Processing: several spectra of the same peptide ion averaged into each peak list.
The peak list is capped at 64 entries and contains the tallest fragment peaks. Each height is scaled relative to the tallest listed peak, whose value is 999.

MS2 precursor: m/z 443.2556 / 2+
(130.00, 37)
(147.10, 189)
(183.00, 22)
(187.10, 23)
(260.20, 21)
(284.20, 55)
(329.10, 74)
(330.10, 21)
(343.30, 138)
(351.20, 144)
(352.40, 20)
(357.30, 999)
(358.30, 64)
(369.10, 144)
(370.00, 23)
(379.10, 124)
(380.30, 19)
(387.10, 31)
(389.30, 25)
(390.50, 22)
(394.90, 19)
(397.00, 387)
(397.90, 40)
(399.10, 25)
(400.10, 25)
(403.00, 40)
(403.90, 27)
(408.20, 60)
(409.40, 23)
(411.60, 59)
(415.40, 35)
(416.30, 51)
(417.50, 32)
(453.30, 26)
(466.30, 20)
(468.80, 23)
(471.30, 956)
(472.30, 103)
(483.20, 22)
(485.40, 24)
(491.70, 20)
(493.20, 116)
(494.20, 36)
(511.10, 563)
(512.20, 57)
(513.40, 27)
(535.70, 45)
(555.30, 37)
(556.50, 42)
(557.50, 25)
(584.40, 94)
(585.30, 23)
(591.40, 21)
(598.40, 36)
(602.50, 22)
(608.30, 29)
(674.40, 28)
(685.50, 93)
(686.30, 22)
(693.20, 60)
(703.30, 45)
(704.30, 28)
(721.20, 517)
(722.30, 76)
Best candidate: EATLNPIK
Probability: 0.99
Mods: none
Chemical formula: C39H68N10O13
Calculated monoisotopic mass: 884.4967 Da
Protein: Inorganic pyrophosphatase (ppa1, P19117)
Protein positions: 64-71
Order taken from the database: none
Matched peaks: 357.30 is y3; 471.30 is y4; 147.10 is y1; 343.30 is y6 2+; 379.10 is y7 2+; 472.30 is y4 isotope; 584.40 is y5; 685.50 is y6; 358.30 is y3 isotope; 284.20 is b3-H2O; 608.30 is b6-H2O; 585.30 is y5 isotope; 183.00 is b2-H2O; 260.20 is y2

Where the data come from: Sample species: Schizosaccharomyces pombe. Precursor fragmentation: CID. Fragments were measured at unit resolution, so match them within 0.5 m/z.